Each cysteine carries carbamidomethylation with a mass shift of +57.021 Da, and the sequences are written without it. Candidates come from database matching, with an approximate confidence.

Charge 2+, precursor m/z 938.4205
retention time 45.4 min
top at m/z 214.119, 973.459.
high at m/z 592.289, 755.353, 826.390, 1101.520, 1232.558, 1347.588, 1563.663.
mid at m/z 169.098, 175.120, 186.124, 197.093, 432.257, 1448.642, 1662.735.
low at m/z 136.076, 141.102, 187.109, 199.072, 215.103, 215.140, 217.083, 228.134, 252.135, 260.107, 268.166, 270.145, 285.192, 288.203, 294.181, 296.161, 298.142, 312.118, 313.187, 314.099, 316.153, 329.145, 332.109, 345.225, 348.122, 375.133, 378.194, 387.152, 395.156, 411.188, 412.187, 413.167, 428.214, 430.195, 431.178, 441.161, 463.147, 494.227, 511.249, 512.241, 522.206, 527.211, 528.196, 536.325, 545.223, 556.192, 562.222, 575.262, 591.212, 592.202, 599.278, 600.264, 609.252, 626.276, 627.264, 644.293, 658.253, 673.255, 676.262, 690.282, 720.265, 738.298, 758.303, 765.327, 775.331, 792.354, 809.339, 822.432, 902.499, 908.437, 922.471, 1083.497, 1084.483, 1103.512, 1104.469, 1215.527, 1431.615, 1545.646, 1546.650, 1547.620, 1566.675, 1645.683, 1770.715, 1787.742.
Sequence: VNVDTDMQFAYCSGIR (0.99)
PTMs: only the fixed ones
Cleavages seen: 14 of 15
Protein's organism: Gibberella zeae
Observed mass: 1874.826 Da
Residues the ladder does not order: V1-N2
Identified fragments: 175.12 [y1], 288.20 [y2], 345.23 [y3], 432.26 [y4], 592.29 [y5], 755.35 [y6], 826.39 [y7], 973.46 [y8], 1101.52 [y9], 1232.56 [y10], 1347.59 [y11], 1448.64 [y12], 1563.66 [y13], 1662.74 [y14], 214.12 [b2], 313.19 [b3], 428.21 [b4], 644.29 [b6], 775.33 [b7], 575.26 [y5-17], 1084.48 [y9-17], 1215.53 [y10-17], 1431.62 [y12-17], 1545.65 [y13-18], 197.09 [b2-17], 296.16 [b3-17], 411.19 [b4-17], 511.25 [b5-18], 512.24 [b5-17], 626.28 [b6-18], 627.26 [b6-17], 758.30 [b7-17], 1104.47 [b10-17], 186.12 [a2], 285.19 [a3], 187.11 [internal-VD-28], 199.07 [internal-DT-18], 215.10 [internal-VD], 217.08 [internal-DT], 260.11 [internal-MQ], 298.14 [internal-VDT-18], 314.10 [internal-DTD-18], 316.15 [internal-VDT], 329.15 [internal-NVD], 332.11 [internal-DTD], 348.12 [internal-TDM], 375.13 [internal-DMQ], 430.20 [internal-NVDT], 431.18 [internal-VDTD], 463.15 [internal-DTDM], 522.21 [internal-DMQF], 136.08 [imm. Y], 1546.65 [y13-18 13C]

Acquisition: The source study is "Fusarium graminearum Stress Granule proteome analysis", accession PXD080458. Biological source: Fusarium graminearum. Sample details: extract: stress granule-enriched fraction. enzyme=trypsin. What were the spectra measured on? Q Exactive.